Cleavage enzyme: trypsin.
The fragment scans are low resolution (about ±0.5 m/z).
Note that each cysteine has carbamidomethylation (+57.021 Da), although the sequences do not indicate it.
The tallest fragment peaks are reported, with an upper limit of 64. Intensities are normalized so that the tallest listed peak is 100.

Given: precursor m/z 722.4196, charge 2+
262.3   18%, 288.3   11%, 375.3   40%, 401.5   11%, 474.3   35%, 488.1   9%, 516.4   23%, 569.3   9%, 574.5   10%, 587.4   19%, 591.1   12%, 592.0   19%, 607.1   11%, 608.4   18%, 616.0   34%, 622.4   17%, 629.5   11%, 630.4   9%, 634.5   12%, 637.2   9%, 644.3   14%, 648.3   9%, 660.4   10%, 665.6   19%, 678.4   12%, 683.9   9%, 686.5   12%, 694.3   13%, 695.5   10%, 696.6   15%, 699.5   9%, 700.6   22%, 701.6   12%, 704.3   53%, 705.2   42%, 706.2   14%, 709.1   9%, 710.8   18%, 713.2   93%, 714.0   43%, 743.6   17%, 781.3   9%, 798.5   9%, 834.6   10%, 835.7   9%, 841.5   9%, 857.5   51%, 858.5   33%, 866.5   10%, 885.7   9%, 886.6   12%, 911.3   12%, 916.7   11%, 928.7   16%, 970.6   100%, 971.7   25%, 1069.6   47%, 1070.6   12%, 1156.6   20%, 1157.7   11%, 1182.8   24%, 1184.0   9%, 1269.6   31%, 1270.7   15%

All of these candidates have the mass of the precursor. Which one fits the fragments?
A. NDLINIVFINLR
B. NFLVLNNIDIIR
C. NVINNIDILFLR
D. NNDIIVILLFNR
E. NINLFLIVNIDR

Answer: B

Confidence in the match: very high
Assigned peaks: 288.3 -> y2 | 401.5 -> y3 | 516.4 -> y4 | 629.5 -> y5 | 743.6 -> y6 | 857.5 -> y7 | 970.6 -> y8 | 1069.6 -> y9 | 1182.8 -> y10 | 592.0 -> y10^2 | 665.6 -> y11^2 | 262.3 -> b2 | 375.3 -> b3 | 474.3 -> b4 | 587.4 -> b5 | 1156.6 -> b10 | 1269.6 -> b11 | 569.3 -> b5-18 | 798.5 -> b7-17 | 713.2 -> precursor-18^2 | 858.5 -> y7 13C | 971.7 -> y8 13C | 1070.6 -> y9 13C | 1157.7 -> b10 13C | 1270.7 -> b11 13C